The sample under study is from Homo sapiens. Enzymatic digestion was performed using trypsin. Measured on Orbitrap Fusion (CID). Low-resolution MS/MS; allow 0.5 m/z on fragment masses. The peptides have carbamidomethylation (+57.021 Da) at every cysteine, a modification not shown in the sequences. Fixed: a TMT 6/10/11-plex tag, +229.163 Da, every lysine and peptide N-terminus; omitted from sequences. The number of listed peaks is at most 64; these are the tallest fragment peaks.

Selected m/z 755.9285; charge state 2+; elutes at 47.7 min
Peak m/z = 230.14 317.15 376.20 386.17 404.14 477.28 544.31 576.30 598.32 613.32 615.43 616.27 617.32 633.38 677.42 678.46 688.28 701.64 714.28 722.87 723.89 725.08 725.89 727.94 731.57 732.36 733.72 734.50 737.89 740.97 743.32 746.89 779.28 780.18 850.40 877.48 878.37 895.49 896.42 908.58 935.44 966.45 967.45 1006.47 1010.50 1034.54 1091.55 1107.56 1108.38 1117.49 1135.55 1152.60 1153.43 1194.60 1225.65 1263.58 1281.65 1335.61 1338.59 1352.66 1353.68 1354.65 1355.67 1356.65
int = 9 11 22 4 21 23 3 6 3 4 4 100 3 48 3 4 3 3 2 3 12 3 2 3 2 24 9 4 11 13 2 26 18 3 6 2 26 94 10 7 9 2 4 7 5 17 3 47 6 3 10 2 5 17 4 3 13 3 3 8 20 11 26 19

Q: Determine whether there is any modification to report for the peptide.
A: No modifications to list.

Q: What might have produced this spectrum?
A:
1) SSPDYVGVTK: 99%

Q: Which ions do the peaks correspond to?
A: 616.27 (b_4+) | 895.49 (y_6+) | 633.38 (y_4+) | 1107.56 (y_8+) | 878.37 (b_6+) | 746.89 (prec-H2O++) | 732.36 (y_5+) | 477.28 (y_2+) | 376.20 (y_1+ or a_2+) | 404.14 (b_2+) | 779.28 (b_5+) | 1034.54 (b_8+) | 1194.60 (y_9+) | 317.15 (b_1+) | 1135.55 (b_9+) | 896.42 (y_6+ iso1) | 935.44 (b_7+) | 1006.47 (a_8+) | 1108.38 (y_8+ iso1) | 576.30 (y_3+) | 850.40 (a_6+) | 1010.50 (y_7+) | 615.43 (y_4-H2O+) | 386.17 (b_2-H2O+) | 617.32 (b_4+ iso1) | 598.32 (b_4-H2O+) | 780.18 (b_5+ iso1) | 1117.49 (b_9-H2O+) | 877.48 (y_6-H2O+)

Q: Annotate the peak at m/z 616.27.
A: m/z 616.27 is due to b_4+, that is, the first 4 residues (SSPD), charge 1+.

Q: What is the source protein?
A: Laminin subunit alpha-2 (LAMA2, P24043), residues 2510 to 2519.

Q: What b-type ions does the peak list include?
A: b1, b2, b4, b5, b6, b7, b8 and b9.